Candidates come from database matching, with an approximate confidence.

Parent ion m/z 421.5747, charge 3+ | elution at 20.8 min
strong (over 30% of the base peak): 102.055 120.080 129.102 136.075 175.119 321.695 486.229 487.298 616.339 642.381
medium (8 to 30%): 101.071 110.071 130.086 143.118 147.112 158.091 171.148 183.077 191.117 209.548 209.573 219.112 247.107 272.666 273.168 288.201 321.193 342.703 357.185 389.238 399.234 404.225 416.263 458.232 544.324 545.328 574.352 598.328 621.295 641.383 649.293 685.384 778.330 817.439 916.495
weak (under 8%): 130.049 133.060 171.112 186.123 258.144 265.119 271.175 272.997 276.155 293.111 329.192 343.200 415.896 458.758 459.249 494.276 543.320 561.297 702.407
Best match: KFAVDQGKLEK (prob. 0.99)
Elemental formula: C57H95N15O17; Calculated mass: 1261.7030 Da; Error: -0.6 ppm; Share of listed intensity explained: 29%; Cleavages seen: 7 of 10; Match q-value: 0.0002; Neutral mass: 1261.702 Da; Order not fixed by the main ion series: K1-A3, G7-K8
Labelled peaks:
ion	m/z
imm. Q	101.071
imm. E	102.055
imm. F	120.080
y1-H2O	129.102
y1-NH3	130.086
y1	147.112
y2-H2O	258.144
y2	276.155
b3-H2O	329.192
y6-H2O++	342.703
y6-NH3++	343.200
y3	389.238
precursor-NH3+++	415.896
y8++	458.758
b9++	494.276
b5	561.297
y5	574.352
y6-NH3	685.384
y6	702.407
y7	817.439
y8	916.495

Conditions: Protease used: trypsin. Instrument of acquisition: Q Exactive HF.